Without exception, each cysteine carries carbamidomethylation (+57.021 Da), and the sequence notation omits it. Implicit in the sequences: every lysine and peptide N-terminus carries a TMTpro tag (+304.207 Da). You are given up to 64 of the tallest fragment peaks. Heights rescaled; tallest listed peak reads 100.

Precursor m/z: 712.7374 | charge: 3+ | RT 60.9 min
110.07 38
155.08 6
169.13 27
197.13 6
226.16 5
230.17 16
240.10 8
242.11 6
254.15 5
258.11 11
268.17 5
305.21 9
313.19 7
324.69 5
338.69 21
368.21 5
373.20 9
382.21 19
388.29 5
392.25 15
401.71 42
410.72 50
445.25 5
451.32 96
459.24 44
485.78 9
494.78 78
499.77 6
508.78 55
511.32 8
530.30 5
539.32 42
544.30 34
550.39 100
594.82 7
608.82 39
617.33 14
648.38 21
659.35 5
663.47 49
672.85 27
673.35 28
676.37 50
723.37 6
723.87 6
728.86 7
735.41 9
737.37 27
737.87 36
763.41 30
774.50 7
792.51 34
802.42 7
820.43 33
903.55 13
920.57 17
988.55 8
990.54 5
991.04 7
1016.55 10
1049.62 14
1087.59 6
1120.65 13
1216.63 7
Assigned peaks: 451.32 [y1], 550.39 [y2], 663.47 [y3], 792.51 [y4], 920.57 [y5], 1049.62 [y6], 1120.65 [y7], 392.25 [b1], 539.32 [b2], 676.37 [b3], 338.69 [b3 2+], 763.41 [b4], 382.21 [b4 2+], 820.43 [b5], 410.72 [b5 2+], 459.24 [b6 2+], 1016.55 [b7], 508.78 [b7 2+], 1087.59 [b8], 544.30 [b8 2+], 1216.63 [b9], 608.82 [b9 2+], 672.85 [b10 2+], 737.37 [b11 2+], 774.50 [y4-H2O], 903.55 [y5-NH3], 373.20 [b4-H2O 2+], 802.42 [b5-H2O], 401.71 [b5-H2O 2+], 499.77 [b7-H2O 2+], 728.86 [b11-NH3 2+], 511.32 [a2], 648.38 [a3], 735.41 [a4], 988.55 [a7], 155.08 [internal GP], 169.13 [internal PV-CO], 197.13 [internal PV], 240.10 [internal EQ-H2O], 242.11 [internal SGP], 254.15 [internal GPV], 258.11 [internal EQ], 268.17 [internal PVA], 110.07 [Imm-H], 305.21 [tag ion], 673.35 [b10 2+ 13C], 737.87 [b11 2+ 13C]
Sequences that fit: {"SFHSGPVAEQEIVK": "99%"}
PTMs: only the fixed ones | Precursor mass error: +1.5 ppm | Intensity explained: 86% | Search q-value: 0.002 | Measured neutral mass: 2135.190 Da | Order not shown by the fragments: none

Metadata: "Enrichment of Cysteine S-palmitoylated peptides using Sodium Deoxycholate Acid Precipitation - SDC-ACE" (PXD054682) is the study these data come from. Species in the dataset: Acyrthosiphon pisum and Mus musculus. The digesting enzyme was trypsin. The peptide ions were fragmented by HCD.